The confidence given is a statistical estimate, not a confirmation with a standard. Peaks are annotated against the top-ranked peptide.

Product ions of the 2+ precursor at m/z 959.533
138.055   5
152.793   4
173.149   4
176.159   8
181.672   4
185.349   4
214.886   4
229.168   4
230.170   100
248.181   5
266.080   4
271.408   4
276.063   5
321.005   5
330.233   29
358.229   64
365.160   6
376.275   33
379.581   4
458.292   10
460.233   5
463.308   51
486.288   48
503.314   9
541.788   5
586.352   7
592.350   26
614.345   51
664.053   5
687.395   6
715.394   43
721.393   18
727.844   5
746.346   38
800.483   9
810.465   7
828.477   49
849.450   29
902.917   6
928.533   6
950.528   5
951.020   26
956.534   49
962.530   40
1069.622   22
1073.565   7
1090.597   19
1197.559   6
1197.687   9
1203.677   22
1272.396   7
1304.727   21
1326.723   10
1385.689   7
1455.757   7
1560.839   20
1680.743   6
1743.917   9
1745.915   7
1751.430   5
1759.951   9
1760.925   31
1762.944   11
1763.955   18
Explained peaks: 230.170 [whole tag], 358.229 [b1], 463.308 [y2], 614.345 [b3], 828.477 [b5], 956.534 [b6], 486.288 [b2], 715.394 [b4], 962.530 [y6], 376.275 [y1], 849.450 [y5], 330.233 [a1], 951.020 [precursor-NH3²⁺], 592.350 [y3], 1069.622 [b7], 1203.677 [y8], 1304.727 [y9], 1560.839 [y11], 1090.597 [y7], 721.393 [y4], 1326.723 [b9], 458.292 [a2], 1197.687 [b8], 800.483 [a5], 586.352 [a3], 1073.565 [y7-NH3], 810.465 [b5-H2O], 1455.757 [b10], 687.395 [a4], 950.528 [precursor-H2O²⁺]
Top hit: [TMT6plex]-QQQTLQLQEESK[TMT6plex]
Conf.: very high
PTMs: a TMT 6/10/11-plex tag on the N-terminus and a TMT 6/10/11-plex tag on K12
Monoisotopic mass: 1917.0573 Da
Share of listed intensity explained: 76%
Backbone bonds with an ion: 11 of 11
Protein: Envoplakin (EVPL, Q92817)
Location: 1607-1618
Organism: Homo sapiens
Stretches of unproven order: none

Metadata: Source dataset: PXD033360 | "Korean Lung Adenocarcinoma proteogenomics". The sample derives from Homo sapiens. Recorded for this sample: material: lung tissue; clinical group: never-smoker lung adenocarcinoma without EGFR or ALK alteration; extract: tryptic peptides, high-pH reversed-phase fraction, global proteome; fraction: 2. Proteins were subjected to digestion with trypsin. The mass spectrometer used was Q Exactive, with HCD as the fragmentation method.